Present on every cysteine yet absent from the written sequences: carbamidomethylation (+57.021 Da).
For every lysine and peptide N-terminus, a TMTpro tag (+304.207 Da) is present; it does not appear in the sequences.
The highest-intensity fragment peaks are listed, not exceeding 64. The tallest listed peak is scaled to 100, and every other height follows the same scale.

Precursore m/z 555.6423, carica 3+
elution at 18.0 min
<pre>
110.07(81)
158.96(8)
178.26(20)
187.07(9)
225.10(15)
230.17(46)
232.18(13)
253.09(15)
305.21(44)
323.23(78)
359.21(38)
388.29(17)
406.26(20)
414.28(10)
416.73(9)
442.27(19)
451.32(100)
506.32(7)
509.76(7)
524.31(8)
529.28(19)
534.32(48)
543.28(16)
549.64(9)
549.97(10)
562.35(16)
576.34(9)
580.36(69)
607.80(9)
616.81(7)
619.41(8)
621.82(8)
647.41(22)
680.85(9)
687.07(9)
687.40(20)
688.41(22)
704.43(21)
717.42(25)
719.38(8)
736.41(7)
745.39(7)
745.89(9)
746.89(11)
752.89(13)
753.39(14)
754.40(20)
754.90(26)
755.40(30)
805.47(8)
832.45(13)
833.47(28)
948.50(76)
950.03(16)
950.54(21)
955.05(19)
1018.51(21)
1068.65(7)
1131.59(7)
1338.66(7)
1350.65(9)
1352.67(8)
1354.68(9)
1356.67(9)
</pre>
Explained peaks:
m/z 451.32: y1+ +K
m/z 580.36: y2+ +E
m/z 717.42: y3+ +H
m/z 359.21: y3++
m/z 832.45: y4+ +D
m/z 416.73: y4++
m/z 1018.51: y6+ +GE
m/z 509.76: y6++
m/z 1131.59: y7+ +L
m/z 406.26: b1+ +T
m/z 534.32: b2+ +Q
m/z 647.41: b3+ +L
m/z 704.43: b4+ +G
m/z 833.47: b5+ +E
m/z 948.50: b6+ +D
m/z 543.28: b7++ +H
m/z 607.80: b8++ +E
m/z 562.35: y2-H2O+
m/z 621.82: y8-NH3++
m/z 687.40: b4-NH3+
m/z 506.32: a2+
m/z 619.41: a3+
m/z 549.64: prec-H2O+++
m/z 187.07: internal GE
m/z 225.10: internal DH-CO
m/z 253.09: internal DH
m/z 110.07: Imm-H
m/z 305.21: tag ion
m/z 549.97: prec-H2O+++ 13C
Best hit: TQLGEDHEK
Confidence: 99%
Chemical formula: C59[13C]14H119N15[15N]4O24 | Error: +1.5 ppm | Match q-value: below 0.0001 | Order not fixed by the main ion series: none

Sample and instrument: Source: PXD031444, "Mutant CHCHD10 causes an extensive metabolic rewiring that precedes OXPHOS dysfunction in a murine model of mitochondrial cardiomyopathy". The sample was taken from Mus musculus. enzyme=trypsin. Spectra from Orbitrap Fusion Lumos, fragmentation method HCD.